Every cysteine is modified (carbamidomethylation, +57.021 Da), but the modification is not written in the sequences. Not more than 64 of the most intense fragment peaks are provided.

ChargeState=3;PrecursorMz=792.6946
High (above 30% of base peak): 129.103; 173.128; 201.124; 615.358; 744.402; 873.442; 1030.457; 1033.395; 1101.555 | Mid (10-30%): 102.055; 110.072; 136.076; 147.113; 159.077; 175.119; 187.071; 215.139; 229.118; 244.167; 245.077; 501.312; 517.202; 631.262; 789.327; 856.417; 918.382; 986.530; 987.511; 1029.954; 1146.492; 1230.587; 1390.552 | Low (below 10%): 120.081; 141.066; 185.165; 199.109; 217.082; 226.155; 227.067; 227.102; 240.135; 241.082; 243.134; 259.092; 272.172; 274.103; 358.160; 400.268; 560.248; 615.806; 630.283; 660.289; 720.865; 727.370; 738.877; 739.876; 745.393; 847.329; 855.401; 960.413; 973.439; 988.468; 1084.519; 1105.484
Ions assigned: y1 +K (147.113), y2 +P (244.167), y3 +R (400.268), y4 +T (501.312), y5 +N (615.358), y6 +E (744.402), y7 +E (873.442), y8 +I (986.530), y9 +D (1101.555), y10 +E (1230.587), y10^2+ (615.806), b2 +AD (187.071), b3 +S (274.103), b6 +EKE (660.289), b7 +E (789.327), b8 +E (918.382), b9 +D (1033.395), b9^2+ (517.202), b10 +I (1146.492), b12 +ED (1390.552), y1-18 (129.103), y2-18 (226.155), y6-17 (727.370), y7-17 (856.417), y9-17 (1084.519), a2 (159.077), internal DI-28 (201.124), internal IE-28 (215.139), internal SE (217.082), internal ED-18 (227.067), internal DI (229.118), internal EE-18 (241.082), internal IE (243.134), internal ED (245.077), internal EE (259.092), internal EDI (358.160), immonium E (102.055)
Top candidate: ADSEKEEEDIEDIEENTRPK
How sure: very strong, 99%
Modified residues: none
Theoretical neutral mass: 2375.0612 Da
Cleavages seen: 16 of 19

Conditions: Origin (species): Homo sapiens. Experimental condition: material: kidney tissue; method: LC-MS/MS, Q Exactive HF. Frag. method: HCD.